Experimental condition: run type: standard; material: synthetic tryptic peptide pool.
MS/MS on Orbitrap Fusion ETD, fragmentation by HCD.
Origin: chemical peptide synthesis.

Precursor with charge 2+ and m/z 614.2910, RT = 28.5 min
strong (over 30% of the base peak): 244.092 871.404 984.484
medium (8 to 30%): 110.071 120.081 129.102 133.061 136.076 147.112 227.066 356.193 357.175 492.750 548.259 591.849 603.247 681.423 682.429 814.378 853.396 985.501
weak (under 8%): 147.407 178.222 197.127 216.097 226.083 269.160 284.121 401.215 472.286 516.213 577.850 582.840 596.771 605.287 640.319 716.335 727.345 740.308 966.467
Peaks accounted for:
  110.071 immonium H
  120.081 immonium F
  216.097 a2+
  226.083 b2-H2O+
  227.066 b2-NH3+
  244.092 b2+
  269.160 y2+
  356.193 y3+
  357.175 b3+
  492.750 y9++
  548.259 y10-H2O++
  605.287 parent-H2O++
  640.319 y5+
  727.345 y6+
  814.378 y7+
  853.396 y8-H2O+
  871.404 y8+
  966.467 y9-H2O+
  984.484 y9+
  985.501 y9+ isotope
Best candidate: NELGSSFHSHL (high); or DQLGSSFHSHL (very low)
PTMs: none
Theoretical neutral mass: 1226.5680 Da
Precursor mass error: -0.4 ppm
Matched intensity: 70%
Cleavages seen: 7 of 10
Order not fixed by the main ion series: N1-E2, F7-H8, H10-L11